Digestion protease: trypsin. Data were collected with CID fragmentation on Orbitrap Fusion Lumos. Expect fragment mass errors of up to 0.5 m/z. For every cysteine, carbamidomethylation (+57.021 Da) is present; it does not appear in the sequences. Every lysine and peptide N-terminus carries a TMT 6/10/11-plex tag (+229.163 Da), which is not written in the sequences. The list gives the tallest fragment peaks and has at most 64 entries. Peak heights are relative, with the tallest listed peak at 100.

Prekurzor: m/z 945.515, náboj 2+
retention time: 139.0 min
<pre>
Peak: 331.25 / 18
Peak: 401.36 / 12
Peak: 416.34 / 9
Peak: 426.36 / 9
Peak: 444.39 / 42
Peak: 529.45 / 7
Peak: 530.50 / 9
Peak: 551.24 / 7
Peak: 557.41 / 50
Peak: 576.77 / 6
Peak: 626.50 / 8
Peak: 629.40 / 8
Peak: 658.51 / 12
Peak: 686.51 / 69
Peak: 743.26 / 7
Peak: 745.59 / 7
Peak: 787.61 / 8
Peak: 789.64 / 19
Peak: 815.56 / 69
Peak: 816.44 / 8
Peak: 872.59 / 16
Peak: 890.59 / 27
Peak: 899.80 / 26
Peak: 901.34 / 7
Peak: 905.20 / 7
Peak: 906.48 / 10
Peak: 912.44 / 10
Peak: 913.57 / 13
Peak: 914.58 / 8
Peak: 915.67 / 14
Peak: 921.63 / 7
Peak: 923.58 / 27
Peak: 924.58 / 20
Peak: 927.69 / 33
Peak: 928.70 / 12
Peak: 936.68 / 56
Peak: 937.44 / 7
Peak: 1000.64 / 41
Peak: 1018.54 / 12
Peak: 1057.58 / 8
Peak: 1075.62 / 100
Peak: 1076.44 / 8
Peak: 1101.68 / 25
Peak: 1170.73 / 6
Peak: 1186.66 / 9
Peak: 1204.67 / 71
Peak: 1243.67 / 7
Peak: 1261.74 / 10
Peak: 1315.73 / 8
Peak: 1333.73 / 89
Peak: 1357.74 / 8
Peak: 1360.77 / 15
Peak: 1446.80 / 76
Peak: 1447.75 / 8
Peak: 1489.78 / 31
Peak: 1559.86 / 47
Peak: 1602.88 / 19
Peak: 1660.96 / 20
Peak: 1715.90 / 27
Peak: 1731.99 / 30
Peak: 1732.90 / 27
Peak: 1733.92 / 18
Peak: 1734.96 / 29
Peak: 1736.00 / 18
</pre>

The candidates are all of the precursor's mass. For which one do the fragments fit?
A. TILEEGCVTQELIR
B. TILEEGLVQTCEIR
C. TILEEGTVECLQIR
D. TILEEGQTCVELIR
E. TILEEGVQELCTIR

Answer D: TILEEGQTCVELIR. Matched b and y ions stand at 19 for A, 15 for B, 16 for C, 24 for D and 14 for E.

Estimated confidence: very high, 99%
Matched peaks: 331.25 is b1 | 401.36 is y3 | 416.34 is a2 | 426.36 is b2-18 | 444.39 is b2 | 529.45 is a3 | 530.50 is y4 | 557.41 is b3 | 629.40 is y5 | 658.51 is a4 | 686.51 is b4 | 787.61 is a5 | 789.64 is y6 | 815.56 is b5 | 816.44 is b5 isotope | 872.59 is b6 | 890.59 is y7 | 936.68 is prec-18^2 | 1000.64 is b7 | 1018.54 is y8 | 1057.58 is y9-18 | 1075.62 is y9 | 1076.44 is y9 isotope | 1101.68 is b8 | 1186.66 is y10-18 | 1204.67 is y10 | 1243.67 is b9-18 | 1261.74 is b9 | 1315.73 is y11-18 | 1333.73 is y11 | 1360.77 is b10 | 1446.80 is y12 | 1447.75 is y12 isotope | 1489.78 is b11 | 1559.86 is y13 | 1602.88 is b12 | 1715.90 is b13